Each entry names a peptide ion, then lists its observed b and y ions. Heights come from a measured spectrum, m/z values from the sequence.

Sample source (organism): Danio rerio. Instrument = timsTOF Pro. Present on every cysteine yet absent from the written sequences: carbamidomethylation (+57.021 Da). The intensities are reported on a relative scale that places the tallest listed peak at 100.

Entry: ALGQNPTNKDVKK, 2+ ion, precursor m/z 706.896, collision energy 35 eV
  275.2078 / 20 (y2)
  370.2085 / 83 (b4)
  374.2762 / 61 (y3)
  484.2514 / 97 (b5)
  489.3031 / 30 (y4)
  581.3042 / 21 (b6)
  617.3981 / 6 (y5)
  682.3519 / 32 (b7)
  731.4410 / 37 (y6)
  796.3948 / 22 (b8)
  832.4887 / 6 (y7)
  924.4897 / 16 (b9)
  929.5414 / 100 (y8)
  1039.5167 / 20 (b10)
  1043.5844 / 40 (y9)
  1138.5851 / 29 (b11)
  1171.6429 / 6 (y10)
  1228.6644 / 13 (y11)

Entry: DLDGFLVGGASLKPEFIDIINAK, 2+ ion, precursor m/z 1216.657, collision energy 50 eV
  332.1928 / 100 (y3)
  344.1452 / 16 (b3)
  401.1667 / 61 (b4)
  445.2769 / 91 (y4)
  548.2351 / 19 (b5)
  558.3610 / 90 (y5)
  661.3192 / 70 (b6)
  673.3879 / 36 (y6)
  760.3876 / 34 (b7)
  817.4091 / 15 (b8)
  874.4305 / 16 (b9)
  945.4677 / 16 (b10)
  1159.6357 / 60 (y10)
  1273.6787 / 63 (b13)

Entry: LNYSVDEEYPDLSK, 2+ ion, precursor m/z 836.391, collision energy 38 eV
  228.1343 / 40 (b2)
  234.1448 / 14 (y2)
  347.2289 / 16 (y3)
  391.1976 / 31 (b3)
  462.2558 / 19 (y4)
  478.2296 / 23 (b4)
  559.3086 / 100 (y5)
  577.2980 / 10 (b5)
  692.3250 / 5 (b6)
  722.3719 / 70 (y6)
  821.3676 / 8 (b7)
  851.4146 / 28 (y7)
  950.4102 / 4 (b8)
  980.4571 / 18 (y8)
  1095.4840 / 79 (y9)
  1113.4735 / 4 (b9)
  1194.5525 / 24 (y10)
  1281.5845 / 15 (y11)
  1325.5532 / 1 (b11)
  1444.6478 / 1 (y12)

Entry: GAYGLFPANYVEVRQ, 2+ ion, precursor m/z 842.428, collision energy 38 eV
  292.1292 / 49 (b3)
  303.1775 / 41 (y2)
  349.1506 / 61 (b4)
  402.2459 / 11 (y3)
  462.2347 / 46 (b5)
  531.2885 / 52 (y4)
  609.3031 / 100 (b6)
  793.4203 / 27 (y6)
  891.4359 / 45 (b9)
  907.4632 / 30 (y7)
  978.5003 / 52 (y8)
  1075.5531 / 65 (y9)
  1222.6215 / 19 (y10)
  1282.6102 / 10 (b12)

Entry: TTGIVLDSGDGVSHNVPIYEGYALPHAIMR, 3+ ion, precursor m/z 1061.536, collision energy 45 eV
  260.1241 / 53 (b3)
  373.2082 / 41 (b4)
  419.2418 / 36 (y7++)
  454.7604 / 43 (y8++)
  472.2766 / 52 (b5)
  490.2806 / 32 (y4)
  564.8028 / 65 (y10++)
  585.3607 / 38 (b6)
  627.3395 / 10 (y5)
  629.3240 / 23 (y11++)
  700.3876 / 12 (b7)
  710.8557 / 68 (y12++)
  724.3923 / 40 (y6)
  776.8837 / 44 (b16++)
  787.4196 / 43 (b8)
  815.9241 / 53 (y14++)
  837.4764 / 50 (y7)
  881.9521 / 55 (b18++)
  908.5135 / 30 (y8)
  959.4680 / 38 (b10)
  1028.0051 / 45 (b20++)
  1034.5253 / 26 (y18++)
  1056.5159 / 56 (b21++)
  1084.0594 / 62 (y19++)
  1112.5702 / 27 (y20++)
  1115.5579 / 27 (b12)
  1128.5983 / 43 (y10)
  1138.0475 / 38 (b22++)
  1170.0837 / 23 (y21++)
  1173.5660 / 57 (b23++)
  1198.5945 / 30 (y22++)
  1230.1080 / 31 (b24++)
  1242.1105 / 50 (y23++)
  1257.6409 / 24 (y11)
  1356.1659 / 55 (y25++)
  1405.7002 / 100 (y26++)
  1490.7529 / 31 (y28++)

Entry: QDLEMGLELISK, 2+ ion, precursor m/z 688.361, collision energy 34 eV
  234.1448 / 24 (y2)
  244.0928 / 9 (b2)
  347.2289 / 55 (y3)
  357.1768 / 23 (b3)
  460.3130 / 42 (y4)
  486.2195 / 26 (b4)
  589.3555 / 33 (y5)
  617.2599 / 6 (b5)
  674.2814 / 10 (b6)
  702.4396 / 24 (y6)
  759.4611 / 100 (y7)
  787.3655 / 9 (b7)
  890.5016 / 39 (y8)
  916.4081 / 12 (b8)
  1019.5442 / 19 (y9)
  1029.4921 / 10 (b9)
  1132.6282 / 14 (y10)
  1142.5762 / 2 (b10)
  1247.6552 / 11 (y11)

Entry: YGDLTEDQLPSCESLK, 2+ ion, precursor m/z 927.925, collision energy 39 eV
  260.1969 / 37 (y2)
  336.1190 / 100 (b3)
  347.2289 / 55 (y3)
  449.2031 / 53 (b4)
  476.2715 / 35 (y4)
  550.2507 / 17 (b5)
  636.3021 / 6 (y5)
  679.2933 / 27 (b6)
  723.3342 / 35 (y6)
  794.3203 / 16 (b7)
  820.3869 / 40 (y7)
  922.3788 / 31 (b8)
  933.4710 / 17 (y8)
  1035.4629 / 24 (b9)
  1061.5295 / 7 (y9)
  1176.5565 / 6 (y10)
  1305.5991 / 6 (y11)
  1406.6467 / 5 (y12)

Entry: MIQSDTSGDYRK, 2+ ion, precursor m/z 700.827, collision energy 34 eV
  245.1318 / 39 (b2)
  373.1904 / 69 (b3)
  466.2773 / 69 (y3)
  575.2494 / 100 (b5)
  638.3256 / 16 (y5)
  725.3577 / 90 (y6)
  826.4053 / 32 (y7)
  941.4323 / 60 (y8)
  1028.4644 / 63 (y9)
  1156.5229 / 50 (y10)
  1269.6069 / 16 (y11)

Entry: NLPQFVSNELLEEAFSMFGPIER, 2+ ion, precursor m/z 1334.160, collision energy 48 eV
  304.1616 / 16 (y2)
  325.1870 / 33 (b3)
  417.2456 / 31 (y3)
  453.2456 / 20 (b4)
  514.2984 / 50 (y4)
  571.3198 / 61 (y5)
  600.3140 / 35 (b5)
  699.3824 / 100 (b6)
  718.3882 / 44 (y6)
  786.4145 / 17 (b7)
  849.4287 / 34 (y7)
  900.4574 / 15 (b8)
  936.4608 / 30 (y8)
  1029.5000 / 21 (b9)
  1083.5292 / 46 (y9)
  1142.5841 / 9 (b10)
  1154.5663 / 16 (y10)
  1255.6681 / 24 (b11)
  1283.6089 / 7 (y11)
  1384.7107 / 16 (b12)
  1412.6515 / 7 (y12)
  1513.7533 / 10 (b13)
  1525.7356 / 55 (y13)
  1584.7904 / 20 (b14)

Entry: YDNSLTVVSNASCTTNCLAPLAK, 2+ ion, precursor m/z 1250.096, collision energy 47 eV
  218.1499 / 11 (y2)
  279.0975 / 4 (b2)
  331.2340 / 1 (y3)
  393.1405 / 5 (b3)
  428.2867 / 83 (y4)
  480.1725 / 8 (b4)
  499.3239 / 34 (y5)
  593.2566 / 16 (b5)
  612.4079 / 7 (y6)
  694.3043 / 15 (b6)
  772.4386 / 6 (y7)
  793.3727 / 26 (b7)
  886.4815 / 11 (y8)
  892.4411 / 28 (b8)
  979.4731 / 10 (b9)
  987.5292 / 11 (y9)
  1088.5769 / 7 (y10)
  1093.5160 / 4 (b10)
  1164.5531 / 9 (b11)
  1248.6075 / 5 (y11)
  1251.5852 / 100 (b12)
  1335.6395 / 12 (y12)
  1406.6766 / 5 (y13)
  1411.6158 / 3 (b13)
  1512.6635 / 1 (b14)
  1520.7196 / 5 (y14)
  1607.7516 / 6 (y15)
  1613.7112 / 1 (b15)

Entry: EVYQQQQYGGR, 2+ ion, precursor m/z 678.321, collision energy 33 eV
  229.1183 / 22 (b2)
  232.1404 / 7 (y2)
  289.1619 / 51 (y3)
  392.1816 / 50 (b3)
  452.2252 / 83 (y4)
  520.2402 / 21 (b4)
  580.2838 / 78 (y5)
  648.2988 / 29 (b5)
  708.3423 / 95 (y6)
  776.3574 / 5 (b6)
  836.4009 / 91 (y7)
  904.4160 / 16 (b7)
  964.4595 / 100 (y8)
  1124.5007 / 12 (b9)
  1127.5228 / 47 (y9)
  1226.5913 / 6 (y10)

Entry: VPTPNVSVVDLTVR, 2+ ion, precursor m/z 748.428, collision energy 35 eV
  274.1874 / 10 (y2)
  298.1761 / 100 (b3)
  375.2350 / 3 (y3)
  395.2289 / 15 (b4)
  488.3191 / 54 (y4)
  509.2718 / 27 (b5)
  603.3461 / 50 (y5)
  608.3402 / 44 (b6)
  695.3723 / 11 (b7)
  702.4145 / 57 (y6)
  794.4407 / 9 (b8)
  801.4829 / 50 (y7)
  888.5149 / 95 (y8)
  893.5091 / 9 (b9)
  987.5833 / 24 (y9)
  1008.5360 / 11 (b10)
  1101.6262 / 37 (y10)
  1198.6790 / 51 (y11)
  1222.6677 / 6 (b12)
  1299.7267 / 22 (y12)
  1321.7362 / 3 (b13)